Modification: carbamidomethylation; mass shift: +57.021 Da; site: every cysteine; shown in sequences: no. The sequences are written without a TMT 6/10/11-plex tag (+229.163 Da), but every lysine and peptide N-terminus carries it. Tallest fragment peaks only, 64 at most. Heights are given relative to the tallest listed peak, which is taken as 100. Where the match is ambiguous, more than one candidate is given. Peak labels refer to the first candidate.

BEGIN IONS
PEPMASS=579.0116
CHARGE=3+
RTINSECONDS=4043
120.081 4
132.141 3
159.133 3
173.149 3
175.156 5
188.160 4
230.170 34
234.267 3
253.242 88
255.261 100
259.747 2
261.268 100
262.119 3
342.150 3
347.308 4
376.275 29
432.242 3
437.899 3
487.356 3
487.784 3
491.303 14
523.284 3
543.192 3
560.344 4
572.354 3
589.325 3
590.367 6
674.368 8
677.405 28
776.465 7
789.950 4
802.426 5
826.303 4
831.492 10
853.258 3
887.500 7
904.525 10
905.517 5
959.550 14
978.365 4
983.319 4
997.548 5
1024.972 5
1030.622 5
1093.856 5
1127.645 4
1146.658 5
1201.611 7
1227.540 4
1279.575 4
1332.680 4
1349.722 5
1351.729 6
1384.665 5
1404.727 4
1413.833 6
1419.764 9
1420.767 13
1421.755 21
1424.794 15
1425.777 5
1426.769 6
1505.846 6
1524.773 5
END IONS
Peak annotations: 376.275 (y1 +K) | 491.303 (y2 +D) | 590.367 (y3 +V) | 677.405 (y4 +S) | 776.465 (y5 +V) | 904.525 (y6 +Q) | 831.492 (b3 +KED) | 959.550 (b4 +Q) | 572.354 (y3-H2O) | 887.500 (y6-NH3) | 1127.645 (b6-H2O) | 230.170 (intact tag)
Proposed peptide: KEDQVSVDK [99%]
Modified residues: only the fixed ones
Chemical formula: C67[13C]12H134N15[15N]3O24
Theoretical neutral mass: 1734.0132 Da
Matched intensity: 24%
Residues the ladder does not order: K1-D3

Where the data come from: organism=Mytilus galloprovincialis. Experimental condition: run type: fraction series; material: gills; mixed conditions: control, solvent control (acetone) and TDCPP 10 µg/L at 7 and 28 days; extract: high pH reversed-phase peptide fraction; fraction: fraction 4. Digest: trypsin. Instrument = LTQ Orbitrap Elite.